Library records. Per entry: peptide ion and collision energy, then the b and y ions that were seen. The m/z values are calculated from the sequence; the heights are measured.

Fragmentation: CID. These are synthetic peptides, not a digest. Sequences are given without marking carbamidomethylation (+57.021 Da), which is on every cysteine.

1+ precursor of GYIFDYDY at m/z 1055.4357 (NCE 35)
334.18; 80 = b3 | 460.17; 40 = y3 | 481.24; 90 = b4 | 575.20; 40 = y4 | 596.27; 230 = b5 |
722.27; 310 = y5 | 759.33; 999 = b6 | 835.35; 180 = y6 | 874.36; 899 = b7

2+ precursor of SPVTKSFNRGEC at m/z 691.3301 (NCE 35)
284.16; 40 = b3 | 385.21; 80 = b4 | 391.67; 30 = y6++ | 499.23; 70 = y8++ | 509.28; 150 = b9++ |
513.30; 110 = b5 | 521.21; 140 = y4 | 537.79; 90 = b10++ | 549.75; 320 = y9++ | 599.29; 160 = y10++ |
600.34; 150 = b6 | 602.31; 440 = b11++ | 635.26; 210 = y5 | 647.81; 70 = y11++ | 747.40; 80 = b7 |
782.33; 390 = y6 | 869.36; 999 = y7 | 997.45; 220 = y8 | 1017.55; 40 = b9 | 1074.57; 10 = b10 |
1098.50; 390 = y9 | 1197.57; 190 = y10 | 1203.61; 30 = b11

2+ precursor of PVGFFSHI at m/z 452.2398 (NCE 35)
197.13; 230 = b2 | 254.15; 40 = b3 | 269.16; 40 = y2 | 356.19; 40 = y3 | 386.69; 300 = b7++ |
401.22; 50 = b4 | 403.71; 20 = y7++ | 503.26; 100 = y4 | 548.29; 20 = b5 | 635.32; 30 = b6 |
650.33; 50 = y5 | 707.35; 999 = y6 | 772.38; 50 = b7 | 806.42; 100 = y7

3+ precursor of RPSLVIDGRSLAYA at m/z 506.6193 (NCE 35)
253.12; 110 = y2 | 254.16; 20 = b2 | 324.16; 70 = y3 | 333.72; 30 = b6++ | 341.19; 10 = b3 |
391.23; 40 = b7++ | 426.71; 40 = y8++ | 454.28; 260 = b4 | 483.26; 50 = y9++ | 497.79; 90 = b9++ |
541.31; 10 = b10++ | 553.35; 60 = b5 | 597.85; 240 = b11++ | 633.37; 999 = b12++ | 666.43; 20 = b6 |
714.90; 959 = b13++ | 737.39; 20 = y7 | 852.42; 30 = y8

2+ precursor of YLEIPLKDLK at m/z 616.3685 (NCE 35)
260.20; 20 = y2 | 277.15; 240 = b2 | 357.23; 40 = y6++ | 375.22; 10 = y3 | 406.20; 420 = b3 |
413.77; 30 = y7++ | 478.29; 110 = y8++ | 503.32; 90 = y4 | 519.28; 230 = b4 | 534.84; 120 = y9++ |
543.32; 20 = b9++ | 713.46; 999 = y6 | 729.42; 30 = b6 | 826.54; 260 = y7 | 955.58; 500 = y8 |
972.54; 40 = b8 | 1068.67; 10 = y9 | 1085.62; 80 = b9

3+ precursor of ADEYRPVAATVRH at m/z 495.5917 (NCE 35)
156.08; 50 = y1 | 156.59; 10 = y2++ | 187.07; 190 = b2 | 206.13; 20 = y3++ | 256.65; 130 = y4++ |
292.17; 170 = y5++ | 312.18; 80 = y2 | 316.11; 60 = b3 | 318.14; 20 = b5++ | 327.69; 120 = y6++ |
366.67; 50 = b6++ | 411.25; 280 = y3 | 416.20; 220 = b7++ | 425.75; 140 = y8++ | 451.72; 400 = b8++ |
479.18; 40 = b4 | 487.24; 180 = b9++ | 503.80; 180 = y9++ | 512.29; 480 = y4 | 537.76; 120 = b10++ |
583.33; 310 = y5 | 585.33; 579 = y10++ | 587.30; 40 = b11++ | 635.28; 110 = b5 | 649.85; 999 = y11++ |
654.37; 220 = y6 | 665.35; 689 = b12++ | 707.37; 569 = y12++ | 753.44; 10 = y7 | 831.40; 130 = b7 |
850.49; 30 = y8 | 902.44; 140 = b8 | 973.47; 70 = b9

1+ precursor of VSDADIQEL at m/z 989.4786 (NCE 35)
302.13; 10 = b3 | 389.20; 110 = y3 | 488.20; 40 = b5 | 502.29; 110 = y4 | 601.28; 300 = b6 |
617.31; 40 = y5 | 688.35; 20 = y6 | 729.34; 549 = b7 | 803.38; 40 = y7 | 858.38; 999 = b8 |
890.41; 20 = y8

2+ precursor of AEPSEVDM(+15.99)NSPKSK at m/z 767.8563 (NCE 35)
459.29; 40 = y4 | 546.32; 10 = y5 | 613.28; 20 = b6 | 660.37; 10 = y6 | 667.82; 999 = y12++ |
728.31; 30 = b7 | 807.40; 80 = y7 | 922.43; 50 = y8 | 1021.50; 50 = y9 | 1076.42; 20 = b10 |
1150.54; 10 = y10 | 1301.57; 20 = b12 | 1334.63; 30 = y12

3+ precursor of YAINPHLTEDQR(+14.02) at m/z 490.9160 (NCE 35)
189.13; 10 = y1 | 235.11; 230 = b2 | 317.19; 210 = y2 | 348.19; 50 = b3 | 388.20; 10 = y6++ |
405.22; 50 = b7++ | 432.22; 30 = y3 | 455.74; 30 = b8++ | 456.73; 120 = y7++ | 462.23; 70 = b4 |
505.26; 270 = y8++ | 561.26; 30 = y4 | 562.28; 220 = y9++ | 577.78; 160 = b10++ | 618.82; 999 = y10++ |
654.34; 320 = y11++ | 662.31; 50 = y5 | 696.35; 20 = b6 | 775.39; 30 = y6